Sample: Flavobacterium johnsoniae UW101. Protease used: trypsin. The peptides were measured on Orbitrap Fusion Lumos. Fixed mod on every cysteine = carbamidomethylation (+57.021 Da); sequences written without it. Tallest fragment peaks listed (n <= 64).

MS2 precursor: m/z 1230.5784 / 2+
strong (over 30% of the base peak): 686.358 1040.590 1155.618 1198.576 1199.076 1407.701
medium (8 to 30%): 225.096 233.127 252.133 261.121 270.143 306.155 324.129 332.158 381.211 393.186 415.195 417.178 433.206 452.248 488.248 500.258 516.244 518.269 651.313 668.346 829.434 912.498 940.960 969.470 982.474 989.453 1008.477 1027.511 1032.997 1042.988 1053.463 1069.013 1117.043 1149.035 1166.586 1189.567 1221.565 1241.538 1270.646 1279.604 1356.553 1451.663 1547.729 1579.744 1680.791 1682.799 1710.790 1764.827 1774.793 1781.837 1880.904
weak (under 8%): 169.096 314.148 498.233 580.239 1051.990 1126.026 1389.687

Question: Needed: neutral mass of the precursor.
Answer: Neutral mass = 2 × (m/z − 1.00728) = 2459.142 Da.

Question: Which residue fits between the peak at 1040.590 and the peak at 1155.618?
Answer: The residue mass of aspartate (D) is 115.027, which matches the gap of 115.028.

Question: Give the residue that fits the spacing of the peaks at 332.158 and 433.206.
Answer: Peak-to-peak difference 101.048; matches threonine (T), residue mass 101.048.

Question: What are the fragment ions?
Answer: 381.211 = y3 +SFK, 518.269 = y4 +H, 686.358 = y6 +PA, 1040.590 = y9 +RVV, 1155.618 = y10 +D, 1270.646 = y11 +D, 1407.701 = y12 +H, 1579.744 = y14 +GD, 1680.791 = y15 +T, 1781.837 = y16 +T, 1880.904 = y17 +V, 940.960 = y17^2+, 1149.035 = y21^2+, 261.121 = b2 +YP, 332.158 = b3 +A, 433.206 = b4 +T, 580.239 = b5 +M[Oxidation], 1774.793 = b16, 500.258 = y4-H2O, 668.346 = y6-H2O, 1389.687 = y12-H2O, 1764.827 = y16-NH3, 1117.043 = y21-CH4SO^2+, 314.148 = b3-H2O, 415.195 = b4-H2O, 516.244 = b5-CH4SO, 989.453 = b10-CH4SO, 1241.538 = b12-CH4SO, 1356.553 = b13-CH4SO, 1710.790 = b16-CH4SO, 233.127 = a2, 1198.576 = parent-CH4SO^2+, 1221.565 = parent-H2O^2+, 169.096 = internal-PA, 225.096 = internal-HS, 252.133 = internal-PAT-H2O, 270.143 = internal-PAT, 306.155 = internal-PAH, 393.186 = internal-PAHS, 417.178 = internal-PATM[Oxidation], 1199.076 = parent-CH4SO^2+ isotope

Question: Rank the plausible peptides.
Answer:
  YPATM[Oxidation]VTTGDHDDRVVPAHSFK [very high]

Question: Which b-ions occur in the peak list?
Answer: b2, b3, b4, b5 and b16.

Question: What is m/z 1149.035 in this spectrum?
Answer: The peak at m/z 1149.035 belongs to y21^2+, i.e. the last 21 residues (PATMVTTGDHDDRVVPAHSFK), charge 2+.